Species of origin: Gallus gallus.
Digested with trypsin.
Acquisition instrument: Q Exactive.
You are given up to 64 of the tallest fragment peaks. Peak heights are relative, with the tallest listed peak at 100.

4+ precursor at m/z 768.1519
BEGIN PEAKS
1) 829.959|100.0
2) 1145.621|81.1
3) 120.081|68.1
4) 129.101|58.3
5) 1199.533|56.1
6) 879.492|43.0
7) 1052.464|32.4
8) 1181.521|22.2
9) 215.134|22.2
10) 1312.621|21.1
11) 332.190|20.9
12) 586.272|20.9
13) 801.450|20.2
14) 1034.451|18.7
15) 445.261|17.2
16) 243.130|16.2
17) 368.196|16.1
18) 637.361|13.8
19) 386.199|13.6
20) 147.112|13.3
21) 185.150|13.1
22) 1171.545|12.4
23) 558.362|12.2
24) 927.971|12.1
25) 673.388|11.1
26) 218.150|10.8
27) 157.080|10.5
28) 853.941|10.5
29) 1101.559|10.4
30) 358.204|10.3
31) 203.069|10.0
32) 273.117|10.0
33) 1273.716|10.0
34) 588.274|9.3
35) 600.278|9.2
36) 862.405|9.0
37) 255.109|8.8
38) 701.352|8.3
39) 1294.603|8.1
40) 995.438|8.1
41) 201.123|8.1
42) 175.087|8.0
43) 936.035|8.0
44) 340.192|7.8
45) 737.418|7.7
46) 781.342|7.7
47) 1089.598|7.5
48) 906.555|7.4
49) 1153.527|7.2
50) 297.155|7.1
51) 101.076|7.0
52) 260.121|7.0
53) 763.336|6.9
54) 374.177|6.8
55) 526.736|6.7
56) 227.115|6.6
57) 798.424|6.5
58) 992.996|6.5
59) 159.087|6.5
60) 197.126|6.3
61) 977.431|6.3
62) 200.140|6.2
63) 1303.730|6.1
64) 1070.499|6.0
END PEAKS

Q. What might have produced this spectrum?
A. ELASQHDVDGFLVGGASLKPEFVDIINAK (0.99)

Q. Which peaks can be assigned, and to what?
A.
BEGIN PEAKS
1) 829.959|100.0 y16²⁺
2) 1145.621|81.1 y10
3) 120.081|68.1 immonium F
4) 129.101|58.3 y1-H2O
5) 1199.533|56.1 b11
6) 879.492|43.0 y17²⁺
7) 1052.464|32.4 b10
8) 1181.521|22.2 b11-H2O
9) 215.134|22.2 unassigned
10) 1312.621|21.1 b12
11) 332.190|20.9 y3
12) 586.272|20.9 unassigned
13) 801.450|20.2 y15²⁺
14) 1034.451|18.7 b10-H2O
15) 445.261|17.2 unassigned
16) 243.130|16.2 unassigned
17) 368.196|16.1 unassigned
18) 637.361|13.8 y11²⁺
19) 386.199|13.6 unassigned
20) 147.112|13.3 y1
21) 185.150|13.1 unassigned
22) 1171.545|12.4 a11
23) 558.362|12.2 y5
24) 927.971|12.1 unassigned
25) 673.388|11.1 y6
26) 218.150|10.8 y2
27) 157.080|10.5 unassigned
28) 853.941|10.5 unassigned
29) 1101.559|10.4 unassigned
30) 358.204|10.3 unassigned
31) 203.069|10.0 unassigned
32) 273.117|10.0 internal GGAS
33) 1273.716|10.0 y11
34) 588.274|9.3 unassigned
35) 600.278|9.2 unassigned
36) 862.405|9.0 b8-H2O
37) 255.109|8.8 unassigned
38) 701.352|8.3 internal PEFVDI
39) 1294.603|8.1 b12-H2O
40) 995.438|8.1 b9
41) 201.123|8.1 y2-NH3
42) 175.087|8.0 unassigned
43) 936.035|8.0 y18²⁺
44) 340.192|7.8 unassigned
45) 737.418|7.7 y13²⁺
46) 781.342|7.7 b7
47) 1089.598|7.5 unassigned
48) 906.555|7.4 unassigned
49) 1153.527|7.2 unassigned
50) 297.155|7.1 unassigned
51) 101.076|7.0 unassigned
52) 260.121|7.0 unassigned
53) 763.336|6.9 b7-H2O
54) 374.177|6.8 unassigned
55) 526.736|6.7 b10²⁺
56) 227.115|6.6 unassigned
57) 798.424|6.5 unassigned
58) 992.996|6.5 unassigned
59) 159.087|6.5 unassigned
60) 197.126|6.3 unassigned
61) 977.431|6.3 b9-H2O
62) 200.140|6.2 y2-H2O
63) 1303.730|6.1 unassigned
64) 1070.499|6.0 unassigned
END PEAKS

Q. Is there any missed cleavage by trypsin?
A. Zero missed sites.

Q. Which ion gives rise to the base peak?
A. It is y16²⁺ at m/z 829.959: the last 16 residues (GGASLKPEFVDIINAK), charge 2+.

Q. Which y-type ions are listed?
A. y1, y2, y3, y5, y6, y10, y11, y13, y15, y16, y17 and y18.

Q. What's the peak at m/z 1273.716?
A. m/z 1273.716 is y11: the last 11 residues (KPEFVDIINAK), charge 1+.